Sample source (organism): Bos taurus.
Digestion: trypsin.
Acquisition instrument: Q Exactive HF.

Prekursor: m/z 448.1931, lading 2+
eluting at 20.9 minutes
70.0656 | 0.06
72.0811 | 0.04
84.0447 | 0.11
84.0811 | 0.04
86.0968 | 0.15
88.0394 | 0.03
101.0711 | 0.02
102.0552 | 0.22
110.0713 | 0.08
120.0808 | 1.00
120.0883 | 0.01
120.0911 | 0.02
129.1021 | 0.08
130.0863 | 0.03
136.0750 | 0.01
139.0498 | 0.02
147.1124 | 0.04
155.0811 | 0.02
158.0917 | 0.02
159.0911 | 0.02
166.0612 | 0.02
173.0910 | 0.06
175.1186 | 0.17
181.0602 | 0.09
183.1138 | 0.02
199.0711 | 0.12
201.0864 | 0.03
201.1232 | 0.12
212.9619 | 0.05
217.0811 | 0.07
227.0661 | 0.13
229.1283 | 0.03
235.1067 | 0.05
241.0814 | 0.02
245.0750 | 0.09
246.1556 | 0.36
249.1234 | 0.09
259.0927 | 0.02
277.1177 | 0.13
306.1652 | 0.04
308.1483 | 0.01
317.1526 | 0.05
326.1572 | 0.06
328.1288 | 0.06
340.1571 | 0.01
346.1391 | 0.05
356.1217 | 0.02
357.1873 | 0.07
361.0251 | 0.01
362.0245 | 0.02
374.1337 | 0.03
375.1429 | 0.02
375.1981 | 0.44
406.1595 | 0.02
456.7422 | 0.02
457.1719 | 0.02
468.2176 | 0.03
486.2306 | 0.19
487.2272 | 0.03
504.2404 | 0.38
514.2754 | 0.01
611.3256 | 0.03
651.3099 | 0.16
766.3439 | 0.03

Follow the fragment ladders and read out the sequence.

For the precursor at m/z 448.1931 in charge state 2+, the neutral mass is 894.372 Da.

y ions, from the C-terminus, starting at water plus a proton (19.018):
y1 175.1186: +156.1008 = R
y2 246.1556: +71.0370 = A
y3 375.1981: +129.0425 = E
y4 504.2404: +129.0423 = E
y5 651.3099: +147.0695 = F
Spacing between the final y ion and MH+: 244.07 = possibly D + E, or M(+15.99) + P

The steps fix {244.07}FEEAR, where a mass stands for residues that they leave open.

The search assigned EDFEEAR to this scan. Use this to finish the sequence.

244.07 = ED (calculated 244.070)
Total: 894.372 Da calculated, 894.372 Da from the precursor.

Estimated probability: 99%
Ion assignments: [(120.0808, "imm. F"), (375.1981, "y3"), (504.2404, "y4"), (246.1556, "y2"), (102.0552, "a1"), (486.2306, "y4-H2O"), (175.1186, "y1"), (651.3099, "y5"), (227.0661, "b2-H2O"), (277.1177, "FE internal"), (84.0447, "imm. E-H2O"), (245.0750, "b2"), (249.1234, "FE-CO internal"), (217.0811, "a2"), (357.1873, "y3-H2O"), (326.1572, "y5^2"), (173.0910, "EA-CO internal"), (317.1526, "y5-H2O^2"), (229.1283, "y2-NH3"), (374.1337, "b3-H2O"), (201.0864, "EA internal"), (88.0394, "imm. D"), (259.0927, "EE internal"), (158.0917, "y1-NH3"), (241.0814, "EE-H2O internal"), (406.1595, "FEE internal")]